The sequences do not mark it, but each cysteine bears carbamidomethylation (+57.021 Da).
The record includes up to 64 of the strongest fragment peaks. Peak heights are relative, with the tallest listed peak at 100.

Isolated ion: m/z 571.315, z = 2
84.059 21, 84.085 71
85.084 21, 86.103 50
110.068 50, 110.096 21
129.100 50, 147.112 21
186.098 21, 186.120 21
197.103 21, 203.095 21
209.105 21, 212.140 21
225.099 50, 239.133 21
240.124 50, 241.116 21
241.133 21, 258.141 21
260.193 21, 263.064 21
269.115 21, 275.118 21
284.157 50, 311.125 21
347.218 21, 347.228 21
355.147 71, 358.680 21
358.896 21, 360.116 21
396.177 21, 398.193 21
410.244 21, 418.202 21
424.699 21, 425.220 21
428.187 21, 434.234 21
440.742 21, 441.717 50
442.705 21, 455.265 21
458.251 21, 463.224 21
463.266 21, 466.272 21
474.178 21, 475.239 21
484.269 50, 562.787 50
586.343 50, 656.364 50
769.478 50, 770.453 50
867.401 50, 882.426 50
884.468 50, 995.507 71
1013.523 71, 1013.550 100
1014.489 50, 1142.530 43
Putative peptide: KEDLATHSLK
How sure: 99%
Mods: none | Molecular formula: C49H84N14O17 | Calculated monoisotopic mass: 1140.6139 Da | Matched intensity: 41% | Bond coverage: 7 of 9 | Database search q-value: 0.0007 | Protein: tRNA-specific 2-thiouridylase MnmA (mnmA, O25893) | Residues: 264-273 | Taxon: Helicobacter pylori
Annotation:
147.112 y1
260.193 y2
347.228 y3
484.269 y4
656.364 y6
884.468 y8
1013.523 y9
258.141 b2
398.193 b7++
882.426 b8
441.717 b8++
995.507 b9
129.100 y1-H2O
466.272 y4-H2O
284.157 y5-H2O++
434.234 y8-NH3++
240.124 b2-H2O
241.116 b2-NH3
355.147 b3-H2O
562.787 parent-NH3++
110.068 immonium H

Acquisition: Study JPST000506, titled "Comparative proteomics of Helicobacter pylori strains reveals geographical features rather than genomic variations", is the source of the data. Recorded for this sample: organism: Helicobacter pylori. The sample was digested using trypsin.